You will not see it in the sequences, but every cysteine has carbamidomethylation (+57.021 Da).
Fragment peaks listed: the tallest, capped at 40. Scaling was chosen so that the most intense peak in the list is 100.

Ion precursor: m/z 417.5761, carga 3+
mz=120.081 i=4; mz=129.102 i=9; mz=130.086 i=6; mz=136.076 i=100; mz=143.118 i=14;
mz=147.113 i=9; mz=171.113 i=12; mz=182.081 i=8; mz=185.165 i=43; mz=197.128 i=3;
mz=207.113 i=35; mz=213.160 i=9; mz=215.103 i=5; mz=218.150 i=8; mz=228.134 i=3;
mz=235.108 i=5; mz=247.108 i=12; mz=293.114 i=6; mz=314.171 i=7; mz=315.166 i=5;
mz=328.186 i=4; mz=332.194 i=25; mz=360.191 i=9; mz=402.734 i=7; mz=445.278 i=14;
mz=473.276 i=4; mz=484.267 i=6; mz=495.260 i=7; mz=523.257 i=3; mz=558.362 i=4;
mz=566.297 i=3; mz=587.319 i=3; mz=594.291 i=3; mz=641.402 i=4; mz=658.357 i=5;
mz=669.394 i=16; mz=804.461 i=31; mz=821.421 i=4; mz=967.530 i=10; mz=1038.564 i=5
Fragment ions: y1 = 147.113 | y2 = 218.150 | y3 = 332.194 | y4 = 445.278 | y5 = 558.362 | y6 = 641.402 | y7 = 804.461 | y7 2+ = 402.734 | y8 = 967.530 | y8 2+ = 484.267 | y9 = 1038.564 | b2 = 213.160 | y1-H2O = 129.102 | y1-NH3 = 130.086 | y3-NH3 = 315.166 | a2 = 185.165 | int VA-CO = 143.118 | int VA = 171.113 | int T(-h2o)L = 197.128 | int AY-CO = 207.113 | int IN = 228.134 | int AY = 235.108 | int YT(-h2o) = 247.108 | int YT(-h2o)L = 360.191 | int YT(-h2o)LI = 473.276 | int YYT(-h2o)L = 523.257 | imm(Y) = 136.076
Peptide: LVAYYT(-h2o)LINAK 90%
Precursor error: -0.5 ppm | Share of listed intensity explained: 84% | From protein: Complement C3 (C3, Q2UVX4) | Location: 529-539 | Protein's organism: Bos taurus

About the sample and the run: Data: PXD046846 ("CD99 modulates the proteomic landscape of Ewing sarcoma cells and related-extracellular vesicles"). The sample was taken from Homo sapiens. The study asks how silencing of the surface molecule CD99 changes the proteome of Ewing sarcoma cells and their extracellular vesicles. Stable CD99-silenced (shRNA) and scrambled-control TC-71 cells were compared by label-free proteomics. This deposit holds the vesicle runs: two variants, each with two biological replicates injected twice. The sample: strain: TC-71; material: extracellular vesicles from cell culture medium; health: Ewing sarcoma; medium: IMDM with 10% vesicle-depleted fetal bovine serum; time: 24 h conditioning; extract: RIPA lysate, tryptic digest. Proteolysis was carried out with trypsin. Instrument: Q Exactive.